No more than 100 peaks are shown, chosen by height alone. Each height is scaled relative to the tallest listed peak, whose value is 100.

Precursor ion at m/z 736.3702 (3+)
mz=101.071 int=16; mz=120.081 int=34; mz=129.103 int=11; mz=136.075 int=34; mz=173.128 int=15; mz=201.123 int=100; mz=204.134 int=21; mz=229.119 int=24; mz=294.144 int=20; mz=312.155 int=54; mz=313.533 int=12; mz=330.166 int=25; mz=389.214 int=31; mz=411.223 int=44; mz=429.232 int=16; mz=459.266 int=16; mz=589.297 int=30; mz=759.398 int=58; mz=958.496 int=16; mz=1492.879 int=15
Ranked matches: {"EVTVLYGSQTGNAQGLAENAGK": 0.90}
Formula: C93H151N27O35; Theoretical neutral mass: 2206.0866 Da; Bonds covered: 8 of 21; Protein: Sulfite reductase [NADPH] flavoprotein alpha-component (cysJ, O32214); Taxon: Bacillus subtilis; Precursor neutral mass: 2206.089 Da
Annotation: 101.071 -> imm Q, 129.103 -> y1-H2O, 136.075 -> imm Y, 201.123 -> a2, 204.134 -> y2, 229.119 -> b2, 312.155 -> b3-H2O, 330.166 -> b3, 389.214 -> y4, 411.223 -> b4-H2O, 429.232 -> b4, 589.297 -> y6, 759.398 -> y8, 958.496 -> y10

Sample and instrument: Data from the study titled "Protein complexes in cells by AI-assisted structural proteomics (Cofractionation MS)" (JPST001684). Sample organism: Bacillus subtilis subsp. subtilis str. 168. Sample conditions: strain: 168. Cleavage enzyme: trypsin. MS used: Q Exactive.